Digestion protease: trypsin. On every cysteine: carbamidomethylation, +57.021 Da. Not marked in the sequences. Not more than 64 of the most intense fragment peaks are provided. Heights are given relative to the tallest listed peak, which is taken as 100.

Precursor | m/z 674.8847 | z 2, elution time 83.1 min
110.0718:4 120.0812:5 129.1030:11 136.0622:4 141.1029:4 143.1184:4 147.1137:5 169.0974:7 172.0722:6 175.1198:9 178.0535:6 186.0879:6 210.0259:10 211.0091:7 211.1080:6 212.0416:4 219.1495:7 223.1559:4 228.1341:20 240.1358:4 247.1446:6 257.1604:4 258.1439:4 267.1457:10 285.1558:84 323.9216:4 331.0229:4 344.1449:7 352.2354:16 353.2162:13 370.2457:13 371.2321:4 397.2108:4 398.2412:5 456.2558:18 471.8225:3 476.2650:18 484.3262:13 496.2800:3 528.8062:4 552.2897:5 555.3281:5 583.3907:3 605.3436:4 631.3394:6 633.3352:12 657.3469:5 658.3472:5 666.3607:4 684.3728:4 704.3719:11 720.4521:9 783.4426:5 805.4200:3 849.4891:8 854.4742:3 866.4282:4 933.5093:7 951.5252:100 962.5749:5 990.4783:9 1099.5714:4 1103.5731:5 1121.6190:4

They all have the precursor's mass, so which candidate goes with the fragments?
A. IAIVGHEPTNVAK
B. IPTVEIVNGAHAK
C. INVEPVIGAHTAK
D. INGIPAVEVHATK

Answer D: INGIPAVEVHATK. Looking at matched b and y ions, we get 1 for A, 1 for B, 4 for C and 12 for D.

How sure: secure, 99%
Peaks accounted for:
imm. H 110.0718
y1-H2O 129.1030
int PA-CO 141.1029
y1 147.1137
int PA 169.0974
int NG 172.0722
b2-NH3 211.1080
b2 228.1341
a3 257.1604
b3-H2O 267.1457
b3 285.1558
a4 370.2457
int PAVE 397.2108
b4 398.2412
y4 456.2558
y9 2+ 476.2650
int PAVEV 496.2800
y5 555.3281
int PAVEVH 633.3352
precursor-NH3 2+ 666.3607
y6 684.3728
y7 783.4426
y8 854.4742
y9-H2O 933.5093
y9 951.5252
y11 1121.6190